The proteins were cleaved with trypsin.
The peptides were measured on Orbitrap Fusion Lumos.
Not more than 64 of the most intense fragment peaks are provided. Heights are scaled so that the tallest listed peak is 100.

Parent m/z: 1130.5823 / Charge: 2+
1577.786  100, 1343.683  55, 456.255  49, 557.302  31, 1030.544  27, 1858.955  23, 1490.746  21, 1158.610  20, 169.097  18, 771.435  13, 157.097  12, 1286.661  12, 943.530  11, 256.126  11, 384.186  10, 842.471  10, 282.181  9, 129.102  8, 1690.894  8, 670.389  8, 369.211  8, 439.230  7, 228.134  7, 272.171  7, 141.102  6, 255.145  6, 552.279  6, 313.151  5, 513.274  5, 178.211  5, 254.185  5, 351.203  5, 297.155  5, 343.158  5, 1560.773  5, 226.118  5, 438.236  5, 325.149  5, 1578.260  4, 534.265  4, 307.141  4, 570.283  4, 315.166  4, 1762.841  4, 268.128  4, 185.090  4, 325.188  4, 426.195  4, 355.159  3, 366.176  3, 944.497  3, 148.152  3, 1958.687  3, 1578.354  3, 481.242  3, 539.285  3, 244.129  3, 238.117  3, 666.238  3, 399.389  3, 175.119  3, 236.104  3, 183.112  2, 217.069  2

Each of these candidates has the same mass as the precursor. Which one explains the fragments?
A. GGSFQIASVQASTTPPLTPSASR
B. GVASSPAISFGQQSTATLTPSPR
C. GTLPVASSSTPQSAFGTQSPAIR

GVASSPAISFGQQSTATLTPSPR, option B.

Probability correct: 99%
Annotated peaks: 175.119 y1 | 272.171 y2 | 456.255 y4 | 557.302 y5 | 670.389 y6 | 771.435 y7 | 842.471 y8 | 943.530 y9 | 1030.544 y10 | 1158.610 y11 | 1286.661 y12 | 1343.683 y13 | 1490.746 y14 | 1577.786 y15 | 1690.894 y16 | 1858.955 y18 | 157.097 b2 | 228.134 b3 | 315.166 b4 | 570.283 b7 | 255.145 y2-NH3 | 439.230 y4-NH3 | 539.285 y5-H2O | 1560.773 y15-NH3 | 297.155 b4-H2O | 384.186 b5-H2O | 481.242 b6-H2O | 552.279 b7-H2O | 129.102 a2 | 141.102 internal PA-CO | 169.097 internal PA | 185.090 internal SP | 238.117 internal SPA-H2O | 256.126 internal SPA | 282.181 internal PAI | 343.158 internal ASSP | 369.211 internal SPAI